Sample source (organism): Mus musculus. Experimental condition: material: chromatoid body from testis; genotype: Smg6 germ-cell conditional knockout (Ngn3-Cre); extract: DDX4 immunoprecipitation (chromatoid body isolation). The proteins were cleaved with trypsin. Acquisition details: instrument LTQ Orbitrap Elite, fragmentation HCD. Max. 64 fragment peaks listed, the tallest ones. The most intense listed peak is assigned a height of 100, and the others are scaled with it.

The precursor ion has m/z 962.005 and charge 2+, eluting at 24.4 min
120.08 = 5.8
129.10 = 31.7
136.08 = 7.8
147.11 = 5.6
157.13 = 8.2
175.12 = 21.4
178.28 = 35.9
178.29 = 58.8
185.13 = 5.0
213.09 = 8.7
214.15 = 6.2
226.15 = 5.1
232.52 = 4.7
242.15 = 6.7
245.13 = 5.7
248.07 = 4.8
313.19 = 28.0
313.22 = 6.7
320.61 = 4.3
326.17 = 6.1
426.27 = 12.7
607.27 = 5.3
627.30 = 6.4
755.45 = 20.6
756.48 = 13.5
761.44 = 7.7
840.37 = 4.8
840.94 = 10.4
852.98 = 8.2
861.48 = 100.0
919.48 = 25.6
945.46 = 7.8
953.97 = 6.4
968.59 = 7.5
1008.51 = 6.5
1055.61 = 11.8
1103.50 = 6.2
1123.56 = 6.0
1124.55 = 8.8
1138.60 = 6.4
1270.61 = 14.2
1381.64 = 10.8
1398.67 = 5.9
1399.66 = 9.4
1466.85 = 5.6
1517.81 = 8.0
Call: ALQLVQFDC[Carbamidomethyl]SPELFKK [confident, 99%]
Monoisotopic mass: 1921.9972 Da; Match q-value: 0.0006; Protein match: E3 SUMO-protein ligase PIAS4 (Pias4, Q9JM05); Protein positions: 42-57; Organism: Mus musculus; Residues the ladder does not order: A1-L2, C9-S10, P11-K15
Fragment ions:
120.08 → imm(F)
129.10 → y1-H2O
147.11 → y1
157.13 → a2
185.13 → b2
313.19 → b3
426.27 → b4
627.30 → y10-NH3^2
761.44 → y6
1008.51 → y8
1123.56 → y9
1270.61 → y10
1381.64 → y11-NH3
1398.67 → y11